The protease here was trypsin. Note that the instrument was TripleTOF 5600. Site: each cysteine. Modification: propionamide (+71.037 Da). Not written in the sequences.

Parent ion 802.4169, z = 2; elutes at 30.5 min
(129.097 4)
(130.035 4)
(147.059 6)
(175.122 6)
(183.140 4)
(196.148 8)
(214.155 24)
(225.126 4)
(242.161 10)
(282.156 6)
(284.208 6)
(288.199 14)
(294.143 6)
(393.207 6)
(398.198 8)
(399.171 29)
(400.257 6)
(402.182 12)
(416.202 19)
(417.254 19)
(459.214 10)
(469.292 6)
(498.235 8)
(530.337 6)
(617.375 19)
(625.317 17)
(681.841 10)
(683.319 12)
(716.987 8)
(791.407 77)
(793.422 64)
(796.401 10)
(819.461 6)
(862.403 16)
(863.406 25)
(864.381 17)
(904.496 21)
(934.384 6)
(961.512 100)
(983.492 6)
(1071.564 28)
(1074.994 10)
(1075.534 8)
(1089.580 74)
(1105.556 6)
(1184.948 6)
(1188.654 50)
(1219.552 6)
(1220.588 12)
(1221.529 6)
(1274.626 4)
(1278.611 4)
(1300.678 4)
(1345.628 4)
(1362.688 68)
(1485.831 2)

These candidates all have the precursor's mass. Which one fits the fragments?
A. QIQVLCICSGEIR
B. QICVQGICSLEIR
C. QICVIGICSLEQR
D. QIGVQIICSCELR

Candidate B. Matched b and y ions stand at 4 for A, 11 for B, 6 for C and 4 for D.

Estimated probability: 0.99
Fragment annotation:
175.122 → y1
288.199 → y2
530.337 → y4
791.407 → y6
904.496 → y7
961.512 → y8
1089.580 → y9
1188.654 → y10
1362.688 → y11
681.841 → y11^2
416.202 → b3
1071.564 → y9-18
225.126 → b2-17
399.171 → b3-17
498.235 → b4-17
625.317 → b5-18
683.319 → b6-17
796.401 → b7-17
214.155 → a2
793.422 → prec-18^2
402.182 → internal CVQ